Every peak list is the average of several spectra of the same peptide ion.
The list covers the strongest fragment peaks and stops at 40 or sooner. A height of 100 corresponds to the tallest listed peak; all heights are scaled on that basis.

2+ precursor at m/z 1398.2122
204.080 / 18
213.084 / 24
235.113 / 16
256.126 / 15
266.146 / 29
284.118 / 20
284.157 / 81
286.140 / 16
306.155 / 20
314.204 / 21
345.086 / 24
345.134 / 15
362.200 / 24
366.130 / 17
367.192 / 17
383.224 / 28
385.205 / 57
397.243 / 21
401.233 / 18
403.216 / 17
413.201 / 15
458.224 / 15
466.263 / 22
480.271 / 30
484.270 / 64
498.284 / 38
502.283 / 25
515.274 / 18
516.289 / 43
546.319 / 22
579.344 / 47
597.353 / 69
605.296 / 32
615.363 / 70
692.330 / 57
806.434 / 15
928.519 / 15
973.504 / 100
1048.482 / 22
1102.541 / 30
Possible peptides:
#1 VTTVTLPDLSYDFGALEPAISGEIMR, probability 90%
Modified residues: none
Calculated mass: 2794.4099 Da
Intensity explained: 55%
Organism: Zea mays
Residues the ladder does not order: V1-V4, P7-L16, P18-I20, G22-I24, M25-R26
Peak labels:
204.080 / 18 unknown
213.084 / 24 internal PD
235.113 / 16 unknown
256.126 / 15 unknown
266.146 / 29 unknown
284.118 / 20 unknown
284.157 / 81 b3-18
286.140 / 16 unknown
306.155 / 20 y2
314.204 / 21 internal VTL
345.086 / 24 unknown
345.134 / 15 unknown
362.200 / 24 unknown
366.130 / 17 internal SYD
367.192 / 17 unknown
383.224 / 28 b4-18
385.205 / 57 unknown
397.243 / 21 unknown
401.233 / 18 b4
403.216 / 17 internal TTVT
413.201 / 15 internal PDLS
458.224 / 15 unknown
466.263 / 22 unknown
480.271 / 30 unknown
484.270 / 64 b5-18
498.284 / 38 unknown
502.283 / 25 b5
515.274 / 18 unknown
516.289 / 43 unknown
546.319 / 22 unknown
579.344 / 47 unknown
597.353 / 69 b6-18
605.296 / 32 y5
615.363 / 70 b6
692.330 / 57 y6
806.434 / 15 unknown
928.519 / 15 unknown
973.504 / 100 y9
1048.482 / 22 unknown
1102.541 / 30 y10

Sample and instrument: Biological source: Zea mays. Fragmented using CID.